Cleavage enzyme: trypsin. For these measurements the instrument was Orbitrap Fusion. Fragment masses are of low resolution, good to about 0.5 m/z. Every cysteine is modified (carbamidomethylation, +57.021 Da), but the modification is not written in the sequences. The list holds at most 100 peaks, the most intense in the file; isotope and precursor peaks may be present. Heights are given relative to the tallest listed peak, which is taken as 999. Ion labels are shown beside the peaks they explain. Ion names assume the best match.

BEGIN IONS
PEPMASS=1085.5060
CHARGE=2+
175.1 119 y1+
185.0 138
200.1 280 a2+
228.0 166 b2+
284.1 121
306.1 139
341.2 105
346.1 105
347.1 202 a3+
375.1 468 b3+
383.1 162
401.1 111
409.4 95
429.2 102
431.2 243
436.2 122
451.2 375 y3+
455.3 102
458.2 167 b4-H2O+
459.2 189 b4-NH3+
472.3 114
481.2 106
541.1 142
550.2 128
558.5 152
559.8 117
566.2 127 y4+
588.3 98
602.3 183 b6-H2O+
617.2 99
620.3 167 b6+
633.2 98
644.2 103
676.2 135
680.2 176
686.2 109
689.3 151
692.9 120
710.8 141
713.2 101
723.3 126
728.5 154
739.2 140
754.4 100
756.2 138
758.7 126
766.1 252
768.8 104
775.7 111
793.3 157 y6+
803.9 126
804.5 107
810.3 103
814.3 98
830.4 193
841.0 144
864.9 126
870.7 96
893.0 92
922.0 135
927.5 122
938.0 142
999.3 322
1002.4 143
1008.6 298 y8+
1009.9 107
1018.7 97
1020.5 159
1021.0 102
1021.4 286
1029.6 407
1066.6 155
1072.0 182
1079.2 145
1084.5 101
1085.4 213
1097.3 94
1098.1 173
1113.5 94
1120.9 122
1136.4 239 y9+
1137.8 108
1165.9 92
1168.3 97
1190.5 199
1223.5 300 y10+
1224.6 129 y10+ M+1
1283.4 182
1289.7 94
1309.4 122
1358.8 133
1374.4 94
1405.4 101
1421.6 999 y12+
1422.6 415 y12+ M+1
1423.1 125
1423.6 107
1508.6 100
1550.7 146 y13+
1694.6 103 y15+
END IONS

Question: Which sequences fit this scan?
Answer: NLFTGSEPTSQSQNLDFER
Probability: 99%